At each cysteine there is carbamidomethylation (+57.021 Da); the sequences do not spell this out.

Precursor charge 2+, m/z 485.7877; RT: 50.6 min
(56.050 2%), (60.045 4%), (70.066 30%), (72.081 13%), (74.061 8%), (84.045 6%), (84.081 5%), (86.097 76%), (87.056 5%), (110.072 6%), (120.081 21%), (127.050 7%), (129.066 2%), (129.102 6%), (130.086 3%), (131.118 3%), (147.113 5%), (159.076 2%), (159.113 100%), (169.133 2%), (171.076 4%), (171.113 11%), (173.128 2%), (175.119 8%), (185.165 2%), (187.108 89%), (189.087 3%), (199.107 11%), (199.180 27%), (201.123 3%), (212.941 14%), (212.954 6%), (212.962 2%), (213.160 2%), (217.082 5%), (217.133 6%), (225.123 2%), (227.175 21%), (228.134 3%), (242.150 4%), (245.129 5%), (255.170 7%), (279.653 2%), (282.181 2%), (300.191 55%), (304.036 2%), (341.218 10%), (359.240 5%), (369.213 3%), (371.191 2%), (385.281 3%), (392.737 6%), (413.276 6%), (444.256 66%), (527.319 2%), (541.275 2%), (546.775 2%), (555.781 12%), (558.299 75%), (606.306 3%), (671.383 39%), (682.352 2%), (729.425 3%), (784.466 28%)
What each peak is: {"y1+": 175.119, "y4+": 444.256, "y5+": 558.299, "y5++": 279.653, "y6+": 671.383, "y7+": 784.466, "y7++": 392.737, "b2+": 187.108, "b3+": 300.191, "b4+": 413.276, "b5+": 527.319, "y5-NH3+": 541.275, "b3-H2O+": 282.181, "a1+": 60.045, "a2+": 159.113, "a4+": 385.281, "internal PT-CO": 171.113, "internal VL-CO": 185.165, "internal PT": 199.107, "internal LL-CO": 199.180, "internal VL": 213.160, "internal LL": 227.175, "internal LN": 228.134, "internal LLN": 341.218, "P immonium": 70.066, "V immonium": 72.081, "T immonium": 74.061, "L/I immonium": 86.097, "N immonium": 87.056}
Proposed peptides:
- SVLLNPTAR, probability 99%
PTMs: none
Molecular formula: C42H75N13O13
Monoisotopic mass: 969.5607 Da
Share of listed intensity explained: 81%
Backbone bonds with an ion: 5 of 8
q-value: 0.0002
Protein: Phosphoribosylformylglycinamidine synthase (CNAG_04192, J9VWG3)
Protein's organism: Cryptococcus neoformans
Measured neutral mass: 969.561 Da

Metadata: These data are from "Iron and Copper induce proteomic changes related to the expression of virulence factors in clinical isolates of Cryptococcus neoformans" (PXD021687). Species: Cryptococcus neoformans VNI. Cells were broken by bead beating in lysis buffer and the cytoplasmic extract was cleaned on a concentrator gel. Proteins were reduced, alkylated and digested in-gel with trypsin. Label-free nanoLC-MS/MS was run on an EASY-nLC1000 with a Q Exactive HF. Recorded for this sample: strain: clinical isolate 2807 (VNI); material: cytoplasmic protein extract of yeast cells; medium: minimal medium. Digested with trypsin. Source instrument: Q Exactive HF.